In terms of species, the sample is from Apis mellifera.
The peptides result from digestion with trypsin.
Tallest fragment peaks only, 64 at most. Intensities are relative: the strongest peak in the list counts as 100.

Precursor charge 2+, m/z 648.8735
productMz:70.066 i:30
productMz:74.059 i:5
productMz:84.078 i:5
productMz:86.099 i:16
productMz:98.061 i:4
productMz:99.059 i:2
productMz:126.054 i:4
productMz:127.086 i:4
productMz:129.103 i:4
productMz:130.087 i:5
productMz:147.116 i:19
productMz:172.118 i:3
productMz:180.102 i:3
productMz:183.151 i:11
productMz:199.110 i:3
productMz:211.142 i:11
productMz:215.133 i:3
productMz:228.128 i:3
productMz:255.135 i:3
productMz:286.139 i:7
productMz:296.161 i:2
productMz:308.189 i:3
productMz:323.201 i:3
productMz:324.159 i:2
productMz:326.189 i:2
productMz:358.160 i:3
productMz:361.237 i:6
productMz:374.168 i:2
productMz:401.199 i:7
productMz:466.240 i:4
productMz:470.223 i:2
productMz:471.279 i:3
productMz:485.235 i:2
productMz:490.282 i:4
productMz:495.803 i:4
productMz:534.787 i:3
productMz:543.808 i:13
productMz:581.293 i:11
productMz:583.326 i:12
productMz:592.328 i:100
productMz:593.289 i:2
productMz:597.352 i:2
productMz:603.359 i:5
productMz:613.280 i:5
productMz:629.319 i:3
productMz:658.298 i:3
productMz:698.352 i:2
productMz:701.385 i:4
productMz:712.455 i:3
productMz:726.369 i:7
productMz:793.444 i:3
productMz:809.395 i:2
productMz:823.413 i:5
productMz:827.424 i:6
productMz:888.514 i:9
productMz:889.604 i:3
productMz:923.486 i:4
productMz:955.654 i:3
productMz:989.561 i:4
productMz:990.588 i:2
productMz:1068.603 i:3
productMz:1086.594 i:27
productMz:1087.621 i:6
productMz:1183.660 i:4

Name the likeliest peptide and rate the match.
IPPTGIDIETIK [very strong]

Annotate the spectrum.
immonium P = 70.066 | immonium T = 74.059 | immonium K-NH3 = 84.078 | immonium L/I = 86.099 | y(1)-H2O+ = 129.103 | y(1)-NH3+ = 130.087 | y(1)+ = 147.116 | a(2)+ = 183.151 | internal-PT = 199.110 | b(2)+ = 211.142 | internal-GID = 286.139 | internal-PPT = 296.161 | b(3)+ = 308.189 | internal-DIE = 358.160 | y(3)+ = 361.237 | y(4)+ = 490.282 | y(10)-H2O++ = 534.787 | y(10)++ = 543.808 | internal-PPTGID = 581.293 | y(11)-H2O++ = 583.326 | y(11)++ = 592.328 | y(5)+ = 603.359 | y(6)-NH3+ = 701.385 | y(8)+ = 888.514 | y(9)+ = 989.561 | y(10)-H2O+ = 1068.603 | y(10)+ = 1086.594 | y(11)+ = 1183.660

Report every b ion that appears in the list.
b2 and b3.

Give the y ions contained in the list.
y1, y3, y4, y5, y8, y9, y10 and y11.

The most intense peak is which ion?
m/z 592.328: y(11)++, the last 11 residues (PPTGIDIETIK), charge 2+.

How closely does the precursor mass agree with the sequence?
The theoretical m/z is 648.8741, which gives an error of -0.9 ppm.